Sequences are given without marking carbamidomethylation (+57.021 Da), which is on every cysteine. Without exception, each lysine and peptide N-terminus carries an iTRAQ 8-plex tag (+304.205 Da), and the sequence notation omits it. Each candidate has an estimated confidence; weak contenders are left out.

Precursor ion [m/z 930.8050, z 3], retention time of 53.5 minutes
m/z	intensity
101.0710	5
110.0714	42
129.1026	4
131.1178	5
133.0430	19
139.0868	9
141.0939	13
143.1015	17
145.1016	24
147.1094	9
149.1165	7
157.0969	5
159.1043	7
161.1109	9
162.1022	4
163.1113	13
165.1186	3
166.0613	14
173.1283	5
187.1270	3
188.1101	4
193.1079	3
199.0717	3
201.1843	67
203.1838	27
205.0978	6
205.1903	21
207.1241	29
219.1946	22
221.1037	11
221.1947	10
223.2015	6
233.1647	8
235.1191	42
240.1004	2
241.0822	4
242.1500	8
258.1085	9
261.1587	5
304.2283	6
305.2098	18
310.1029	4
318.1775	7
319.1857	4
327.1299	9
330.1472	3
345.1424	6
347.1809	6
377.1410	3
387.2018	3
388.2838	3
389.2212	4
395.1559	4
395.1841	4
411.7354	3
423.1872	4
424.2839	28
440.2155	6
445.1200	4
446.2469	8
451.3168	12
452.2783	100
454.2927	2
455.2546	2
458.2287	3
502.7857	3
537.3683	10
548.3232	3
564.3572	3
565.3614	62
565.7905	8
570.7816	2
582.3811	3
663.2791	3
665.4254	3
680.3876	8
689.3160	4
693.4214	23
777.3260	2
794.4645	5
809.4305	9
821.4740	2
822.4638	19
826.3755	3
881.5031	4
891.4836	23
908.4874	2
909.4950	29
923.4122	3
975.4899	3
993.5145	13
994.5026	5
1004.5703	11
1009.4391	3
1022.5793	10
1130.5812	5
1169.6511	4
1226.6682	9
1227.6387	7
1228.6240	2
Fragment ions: 101.0710 is immonium Q, 110.0714 is immonium H, 133.0430 is immonium C(cam), 305.2098 is tag ion, 318.1775 is int(IFG), 327.1299 is int(QES-H2O), 345.1424 is int(QES), 424.2839 is a1, 451.3168 is y1, 452.2783 is b1, 458.2287 is int(IQES), 537.3683 is a2, 565.3614 is b2, 665.4254 is a3, 680.3876 is y3, 693.4214 is b3, 794.4645 is a4, 809.4305 is y4, 822.4638 is b4, 881.5031 is a5, 891.4836 is b5-H2O, 909.4950 is b5, 993.5145 is y6-CH4SO, 994.5026 is y6-CH4SO isotope, 1004.5703 is b6-H2O, 1022.5793 is b6, 1130.5812 is y7-CH4SO, 1169.6511 is b7, 1226.6682 is b8, 1227.6387 is y8-CH4SO, 1228.6240 is y8-CH4SO isotope
Proposed peptide: FIQESIFGLCPHM[+15.9949]TEDNK - high, 99%
Modifications: oxidation on M13 | Chemical formula: C109[13C]14H192N30[15N]2O37S2 | Monoisotopic mass: 2789.3978 Da | Precursor mass error: -1.7 ppm | Source protein: Protein disulfide-isomerase A3 (Pdia3, P11598) | Residues: 235-252 | Residues whose order the peaks leave open: L9-T14, D16-N17

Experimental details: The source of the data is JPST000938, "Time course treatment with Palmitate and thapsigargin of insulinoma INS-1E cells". Derived from Rattus rattus. Sample details: material: INS-1E insulinoma cells; strain: INS-1E. Proteolytic enzyme: trypsin. Precursors were fragmented using HCD; instrument: LTQ Orbitrap Velos.